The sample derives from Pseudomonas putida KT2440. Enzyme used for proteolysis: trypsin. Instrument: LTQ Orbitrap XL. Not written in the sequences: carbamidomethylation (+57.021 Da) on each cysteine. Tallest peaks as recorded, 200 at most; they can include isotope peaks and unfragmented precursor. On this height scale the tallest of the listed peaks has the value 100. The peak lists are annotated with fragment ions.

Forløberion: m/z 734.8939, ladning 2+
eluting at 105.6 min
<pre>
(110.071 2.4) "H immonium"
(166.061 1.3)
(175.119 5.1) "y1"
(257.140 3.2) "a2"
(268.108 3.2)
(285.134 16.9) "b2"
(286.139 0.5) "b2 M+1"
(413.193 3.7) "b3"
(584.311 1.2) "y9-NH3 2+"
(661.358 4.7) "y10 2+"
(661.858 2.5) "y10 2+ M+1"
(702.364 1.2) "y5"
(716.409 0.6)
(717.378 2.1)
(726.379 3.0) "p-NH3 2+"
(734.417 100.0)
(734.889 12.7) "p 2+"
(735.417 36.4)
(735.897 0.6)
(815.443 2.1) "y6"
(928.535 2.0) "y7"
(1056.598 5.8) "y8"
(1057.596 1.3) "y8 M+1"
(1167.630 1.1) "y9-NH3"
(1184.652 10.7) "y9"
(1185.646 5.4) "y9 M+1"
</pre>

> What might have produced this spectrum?
FHQQLLNHYLR (0.99)

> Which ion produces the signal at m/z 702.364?
It is y5 at m/z 702.364: the last 5 residues (NHYLR), charge 1+.

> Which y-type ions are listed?
y1, y5, y6, y7, y8, y9 and y10.

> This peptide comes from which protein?
NADH dehydrogenase (ndh, Q88Q70), residues 147 to 157.